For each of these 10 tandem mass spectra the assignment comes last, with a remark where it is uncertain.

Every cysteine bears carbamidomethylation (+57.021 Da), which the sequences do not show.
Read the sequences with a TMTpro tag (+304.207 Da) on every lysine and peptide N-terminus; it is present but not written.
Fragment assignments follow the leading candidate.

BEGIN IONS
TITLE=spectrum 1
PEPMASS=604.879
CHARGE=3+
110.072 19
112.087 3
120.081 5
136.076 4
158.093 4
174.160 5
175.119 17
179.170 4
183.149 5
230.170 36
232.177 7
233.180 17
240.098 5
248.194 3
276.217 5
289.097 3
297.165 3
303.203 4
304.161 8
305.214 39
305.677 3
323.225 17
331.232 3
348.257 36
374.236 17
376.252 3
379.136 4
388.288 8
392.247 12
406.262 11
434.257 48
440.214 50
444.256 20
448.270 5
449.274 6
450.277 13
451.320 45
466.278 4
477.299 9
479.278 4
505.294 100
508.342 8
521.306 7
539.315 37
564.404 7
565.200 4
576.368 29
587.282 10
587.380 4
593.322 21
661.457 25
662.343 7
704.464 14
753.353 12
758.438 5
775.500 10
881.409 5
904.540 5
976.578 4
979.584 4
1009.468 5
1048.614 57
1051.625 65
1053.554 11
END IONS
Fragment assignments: nothing assigned
Leading candidate: unknown
Precursor neutral mass: 1811.615 Da

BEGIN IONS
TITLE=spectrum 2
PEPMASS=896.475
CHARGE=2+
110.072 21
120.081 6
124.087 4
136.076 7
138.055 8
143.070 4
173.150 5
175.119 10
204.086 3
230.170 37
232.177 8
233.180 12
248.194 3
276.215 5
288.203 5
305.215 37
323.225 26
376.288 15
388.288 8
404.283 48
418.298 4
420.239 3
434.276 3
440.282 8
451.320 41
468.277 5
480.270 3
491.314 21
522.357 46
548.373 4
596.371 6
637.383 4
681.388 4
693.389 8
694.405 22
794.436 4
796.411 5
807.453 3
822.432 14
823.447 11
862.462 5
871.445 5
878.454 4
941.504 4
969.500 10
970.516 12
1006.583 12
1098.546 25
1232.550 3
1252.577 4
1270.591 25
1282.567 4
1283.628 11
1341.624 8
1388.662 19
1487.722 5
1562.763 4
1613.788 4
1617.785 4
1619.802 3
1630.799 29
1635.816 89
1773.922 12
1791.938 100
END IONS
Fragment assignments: nothing assigned
Leading candidate: not identified
Precursor neutral mass: 1790.935 Da

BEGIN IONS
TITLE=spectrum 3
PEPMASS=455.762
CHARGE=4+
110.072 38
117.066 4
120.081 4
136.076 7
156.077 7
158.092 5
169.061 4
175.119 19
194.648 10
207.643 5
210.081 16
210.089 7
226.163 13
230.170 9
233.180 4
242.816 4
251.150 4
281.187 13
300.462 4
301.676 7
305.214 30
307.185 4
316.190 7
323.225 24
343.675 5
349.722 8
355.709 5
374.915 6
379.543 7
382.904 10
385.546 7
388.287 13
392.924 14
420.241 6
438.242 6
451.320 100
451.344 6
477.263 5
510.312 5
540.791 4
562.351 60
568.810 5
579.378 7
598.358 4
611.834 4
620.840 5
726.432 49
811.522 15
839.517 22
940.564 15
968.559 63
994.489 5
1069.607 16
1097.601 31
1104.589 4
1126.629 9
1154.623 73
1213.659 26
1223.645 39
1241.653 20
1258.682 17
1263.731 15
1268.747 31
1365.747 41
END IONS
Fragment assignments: y1 +K 451.320 | y1 2+ 226.163 | y2 +Q 579.378 | b3 +RQH 726.432 | b3 3+ 242.816 | b4 +L 839.517 | b5 +E 968.559 | b6 +E 1097.601 | b7 +G 1154.623 | b7 3+ 385.546 | b8 +S 1241.653 | y2-NH3 562.351 | y8-H2O 1213.659 | b6-NH3 2+ 540.791 | b7-H2O 2+ 568.810 | b8-H2O 1223.645 | a4 811.522 | a5 940.564 | a6 1069.607 | a7 1126.629 | internal HL 251.150 | H immonium 110.072 | cleaved tag 305.214
Leading candidate: RQHLEEGSQK
Confidence in the match: 0.80
Lower-ranked matches: other (confidence 0.20)
Precursor neutral mass: 1819.019 Da

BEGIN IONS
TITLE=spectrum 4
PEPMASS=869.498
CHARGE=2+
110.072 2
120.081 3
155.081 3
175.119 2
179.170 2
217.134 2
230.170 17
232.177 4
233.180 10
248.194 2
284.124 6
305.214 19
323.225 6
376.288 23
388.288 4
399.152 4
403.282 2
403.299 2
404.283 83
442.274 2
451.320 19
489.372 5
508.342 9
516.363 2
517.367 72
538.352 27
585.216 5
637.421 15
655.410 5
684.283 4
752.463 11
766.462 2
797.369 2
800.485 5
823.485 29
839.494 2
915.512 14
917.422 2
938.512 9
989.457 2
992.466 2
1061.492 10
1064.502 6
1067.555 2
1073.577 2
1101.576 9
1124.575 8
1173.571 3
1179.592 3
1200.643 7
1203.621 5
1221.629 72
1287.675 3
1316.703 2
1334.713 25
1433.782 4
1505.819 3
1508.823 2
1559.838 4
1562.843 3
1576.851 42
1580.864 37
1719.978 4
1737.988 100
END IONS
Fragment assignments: nothing assigned
Leading candidate: no peptide assigned
Precursor neutral mass: 1736.981 Da

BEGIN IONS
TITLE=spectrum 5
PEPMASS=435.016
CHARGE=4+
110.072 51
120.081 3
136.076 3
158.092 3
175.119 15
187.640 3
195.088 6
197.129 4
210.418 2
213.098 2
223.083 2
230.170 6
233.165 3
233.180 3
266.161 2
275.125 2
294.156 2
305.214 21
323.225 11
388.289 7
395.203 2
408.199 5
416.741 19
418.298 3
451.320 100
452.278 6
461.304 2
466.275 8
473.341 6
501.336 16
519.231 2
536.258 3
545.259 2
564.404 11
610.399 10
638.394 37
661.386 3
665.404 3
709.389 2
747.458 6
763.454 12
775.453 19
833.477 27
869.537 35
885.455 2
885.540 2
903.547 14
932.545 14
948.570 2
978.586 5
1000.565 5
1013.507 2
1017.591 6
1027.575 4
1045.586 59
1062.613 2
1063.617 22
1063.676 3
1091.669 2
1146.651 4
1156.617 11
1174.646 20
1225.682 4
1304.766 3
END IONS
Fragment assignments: nothing assigned
Leading candidate: no peptide assigned
Precursor neutral mass: 1736.035 Da

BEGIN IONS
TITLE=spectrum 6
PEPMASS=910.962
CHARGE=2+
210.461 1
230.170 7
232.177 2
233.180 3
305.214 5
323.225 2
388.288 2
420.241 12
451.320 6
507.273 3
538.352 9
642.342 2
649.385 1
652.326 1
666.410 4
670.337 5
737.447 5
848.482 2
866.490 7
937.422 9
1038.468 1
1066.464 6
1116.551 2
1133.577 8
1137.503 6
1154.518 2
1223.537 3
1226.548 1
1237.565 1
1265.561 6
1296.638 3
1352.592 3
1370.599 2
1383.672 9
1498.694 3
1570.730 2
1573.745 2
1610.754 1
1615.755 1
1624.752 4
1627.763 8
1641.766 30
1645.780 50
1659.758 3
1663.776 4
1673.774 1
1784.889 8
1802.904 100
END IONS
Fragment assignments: nothing assigned
Leading candidate: no reliable match
Precursor neutral mass: 1819.909 Da

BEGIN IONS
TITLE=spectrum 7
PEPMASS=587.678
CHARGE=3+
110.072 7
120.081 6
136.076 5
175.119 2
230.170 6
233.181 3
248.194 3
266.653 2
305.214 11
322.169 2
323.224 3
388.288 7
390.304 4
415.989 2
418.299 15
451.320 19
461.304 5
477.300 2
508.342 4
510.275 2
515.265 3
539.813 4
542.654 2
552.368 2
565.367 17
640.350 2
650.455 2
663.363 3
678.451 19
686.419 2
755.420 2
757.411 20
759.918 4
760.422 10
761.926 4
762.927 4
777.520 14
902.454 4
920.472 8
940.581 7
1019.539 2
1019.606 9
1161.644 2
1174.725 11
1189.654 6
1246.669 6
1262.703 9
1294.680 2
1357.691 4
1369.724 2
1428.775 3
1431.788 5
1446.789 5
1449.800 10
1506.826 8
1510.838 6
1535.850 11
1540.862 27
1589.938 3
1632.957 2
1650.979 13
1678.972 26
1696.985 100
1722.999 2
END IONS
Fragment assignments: nothing assigned
Leading candidate: unknown
Precursor neutral mass: 1760.012 Da

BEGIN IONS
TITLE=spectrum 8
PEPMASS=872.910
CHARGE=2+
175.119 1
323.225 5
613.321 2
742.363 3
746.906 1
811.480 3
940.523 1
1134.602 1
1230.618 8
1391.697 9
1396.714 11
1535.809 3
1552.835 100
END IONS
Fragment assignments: nothing assigned
Leading candidate: no confident match
Precursor neutral mass: 1743.805 Da

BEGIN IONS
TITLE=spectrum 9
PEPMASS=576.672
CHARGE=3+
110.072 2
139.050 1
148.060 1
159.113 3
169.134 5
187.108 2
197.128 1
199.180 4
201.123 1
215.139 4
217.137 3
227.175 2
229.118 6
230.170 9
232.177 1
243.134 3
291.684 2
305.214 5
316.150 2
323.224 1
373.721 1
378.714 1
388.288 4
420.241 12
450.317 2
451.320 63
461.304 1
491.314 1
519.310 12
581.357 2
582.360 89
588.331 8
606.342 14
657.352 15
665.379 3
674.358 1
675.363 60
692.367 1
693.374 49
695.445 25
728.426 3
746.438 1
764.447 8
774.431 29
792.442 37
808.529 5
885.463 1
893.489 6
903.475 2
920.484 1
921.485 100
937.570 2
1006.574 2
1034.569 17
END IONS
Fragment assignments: nothing assigned
Leading candidate: unidentified
Precursor neutral mass: 1726.994 Da

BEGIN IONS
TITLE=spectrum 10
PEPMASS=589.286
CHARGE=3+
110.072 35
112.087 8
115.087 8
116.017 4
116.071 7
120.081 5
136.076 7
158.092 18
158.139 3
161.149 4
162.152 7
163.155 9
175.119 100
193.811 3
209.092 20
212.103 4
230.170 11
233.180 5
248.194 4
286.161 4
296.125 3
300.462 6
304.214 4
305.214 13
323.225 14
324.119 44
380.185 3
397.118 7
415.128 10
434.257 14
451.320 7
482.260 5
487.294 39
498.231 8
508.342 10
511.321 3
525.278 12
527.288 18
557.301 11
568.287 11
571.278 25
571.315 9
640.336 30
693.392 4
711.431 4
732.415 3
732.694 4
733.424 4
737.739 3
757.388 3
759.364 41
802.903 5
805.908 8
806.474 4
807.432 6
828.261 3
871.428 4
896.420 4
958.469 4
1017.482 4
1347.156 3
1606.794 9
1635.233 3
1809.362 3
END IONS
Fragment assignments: nothing assigned
Leading candidate: unknown
Precursor neutral mass: 1764.836 Da

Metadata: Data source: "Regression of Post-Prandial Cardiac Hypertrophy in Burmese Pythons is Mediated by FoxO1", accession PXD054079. Organism: Python bivittatus. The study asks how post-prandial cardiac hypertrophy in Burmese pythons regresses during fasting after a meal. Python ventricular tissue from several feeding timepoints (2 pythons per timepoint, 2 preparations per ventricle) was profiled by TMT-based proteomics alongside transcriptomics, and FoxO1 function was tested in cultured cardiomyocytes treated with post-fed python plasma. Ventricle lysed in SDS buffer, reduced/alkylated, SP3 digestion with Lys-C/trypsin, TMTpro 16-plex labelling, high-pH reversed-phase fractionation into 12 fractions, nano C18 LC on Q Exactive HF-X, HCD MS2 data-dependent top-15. The enzyme used for digestion was trypsin. Acquired on Q Exactive HF-X. These are deconvoluted peaks, so an ion of higher charge, the precursor included, can appear at its 1+ m/z.